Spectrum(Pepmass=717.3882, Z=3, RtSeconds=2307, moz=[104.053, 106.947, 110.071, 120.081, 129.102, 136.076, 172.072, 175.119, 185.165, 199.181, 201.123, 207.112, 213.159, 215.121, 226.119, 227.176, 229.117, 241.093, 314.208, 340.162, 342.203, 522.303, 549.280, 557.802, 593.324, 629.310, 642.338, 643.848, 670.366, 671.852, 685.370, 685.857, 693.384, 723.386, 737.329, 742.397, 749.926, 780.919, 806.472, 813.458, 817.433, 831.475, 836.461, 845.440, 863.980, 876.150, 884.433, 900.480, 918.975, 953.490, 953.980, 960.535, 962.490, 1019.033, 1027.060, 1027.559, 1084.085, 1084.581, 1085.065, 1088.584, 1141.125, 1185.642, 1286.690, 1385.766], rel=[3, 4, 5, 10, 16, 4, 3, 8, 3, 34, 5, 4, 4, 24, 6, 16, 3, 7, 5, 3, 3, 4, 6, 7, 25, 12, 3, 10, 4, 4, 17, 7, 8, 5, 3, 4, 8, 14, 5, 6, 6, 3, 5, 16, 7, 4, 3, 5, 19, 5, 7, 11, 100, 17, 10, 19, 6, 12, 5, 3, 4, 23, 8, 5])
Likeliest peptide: LLSFEEPTRFIFSHSALR (high)
Modified residues: none; Calculated mass: 2149.1320 Da; Cleavages seen: 8 of 17; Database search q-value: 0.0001; Protein: Type III restriction protein res subunit (Amuc_1522, B2ULF6); Protein positions: 514-531; Species: Akkermansia muciniphila; Residues the ladder does not order: E6-I11, S13-L17
Fragment assignments:
| m/z | ion |
|---|---|
| 110.071 | imm(H) |
| 120.081 | imm(F) |
| 175.119 | y1 |
| 199.181 | a2 |
| 201.123 | int(LS) |
| 227.176 | b2 |
| 314.208 | b3 |
| 670.366 | y6 |
| 780.919 | y13^2 |
| 817.433 | y7 |
| 845.440 | y14^2 |
| 918.975 | y15^2 |
| 953.490 | y16-H2O^2 |
| 953.980 | y16-NH3^2 |
| 962.490 | y16^2 |
| 1019.033 | y17^2 |

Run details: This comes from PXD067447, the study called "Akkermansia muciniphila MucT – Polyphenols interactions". Organism of origin: Akkermansia muciniphila ATCC BAA-835. The sample: strain: MucT (ATCC BAA-835); material: cells; medium: basal medium; treatment: vehicle control; time: 21 h. Protein digestion was performed with trypsin. Acquisition details: instrument Orbitrap Exploris 480, fragmentation HCD.